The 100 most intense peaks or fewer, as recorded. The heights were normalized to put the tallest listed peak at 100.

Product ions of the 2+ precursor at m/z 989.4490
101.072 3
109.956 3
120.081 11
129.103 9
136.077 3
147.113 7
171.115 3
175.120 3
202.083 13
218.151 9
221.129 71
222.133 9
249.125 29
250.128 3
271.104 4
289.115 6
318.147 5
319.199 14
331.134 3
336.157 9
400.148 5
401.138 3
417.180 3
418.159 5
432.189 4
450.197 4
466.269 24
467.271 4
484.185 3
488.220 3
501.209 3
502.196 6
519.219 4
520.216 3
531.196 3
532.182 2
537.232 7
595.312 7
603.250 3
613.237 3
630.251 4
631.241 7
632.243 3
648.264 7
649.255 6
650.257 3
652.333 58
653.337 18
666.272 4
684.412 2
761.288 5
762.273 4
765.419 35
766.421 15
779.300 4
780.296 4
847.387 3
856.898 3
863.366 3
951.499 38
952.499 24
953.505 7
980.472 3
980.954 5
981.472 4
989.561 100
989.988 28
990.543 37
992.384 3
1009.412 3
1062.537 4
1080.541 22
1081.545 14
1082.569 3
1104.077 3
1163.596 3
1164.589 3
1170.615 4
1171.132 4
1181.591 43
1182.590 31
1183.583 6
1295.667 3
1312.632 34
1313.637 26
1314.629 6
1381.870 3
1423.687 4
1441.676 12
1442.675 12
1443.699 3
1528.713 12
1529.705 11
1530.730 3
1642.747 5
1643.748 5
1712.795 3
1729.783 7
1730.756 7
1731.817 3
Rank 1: TFSNSEMTEWLGEFTAK
Confidence: 90%
Competing matches: nothing close
Chemical formula: C88H128N20O30S
Calculated mass: 1976.8826 Da
Share of listed intensity explained: 69%
Bond coverage: 15 of 16
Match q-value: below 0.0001
Protein match: Enolase (eno, Q72F92)
Location: 262-278
Species: Nitratidesulfovibrio vulgaris
Residues whose order the peaks leave open: T1-F2
Matched peaks: a2+ (221.13); y6+ (652.33); y10+ (1181.59); y8+ (951.50); y7+ (765.42); y11+ (1312.63); y10+ M+1 (1182.59); b2+ (249.13); y11+ M+1 (1313.64); y4+ (466.27); y8+ M+1 (952.50); y9+ (1080.54); y6+ M+1 (653.34); y7+ M+1 (766.42); y3+ (319.20); y9+ M+1 (1081.55); internal SN (202.08); y12+ M+1 (1442.68); y12+ (1441.68); y13+ (1528.71); immonium F (120.08); y13+ M+1 (1529.71); y1-H2O+ (129.10); a2+ M+1 (222.13); b3+ (336.16); y2+ (218.15); y1+ (147.11); y5+ (595.31); b6-H2O+ (648.26); y15+ (1729.78); b5+ (537.23); y8+ M+2 (953.51); internal SNS (289.12); b6-NH3+ (649.26); y10+ M+2 (1183.58); internal SNSE (418.16); y14+ (1642.75); y14+ M+1 (1643.75); b3-H2O+ (318.15); b6+ (666.27); y9-H2O+ (1062.54); b7-H2O+ (779.30); b4-H2O+ (432.19); internal SNS-H2O (271.10); b5-H2O+ (519.22); y4+ M+1 (467.27); b4+ (450.20); internal TEW (417.18); b2+ M+1 (250.13); b6-NH3+ M+1 (650.26); internal LG (171.12)

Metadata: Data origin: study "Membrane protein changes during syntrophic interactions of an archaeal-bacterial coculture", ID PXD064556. The study's record names Nitratidesulfovibrio vulgaris str. Hildenborough and Methanococcus maripaludis S2. Sample details: material: whole cells; medium: CCMA medium, anaerobic, 37 °C; time: stationary phase. Peptides were produced with trypsin as the protease. Instrument and fragmentation method: Orbitrap Exploris 480, HCD.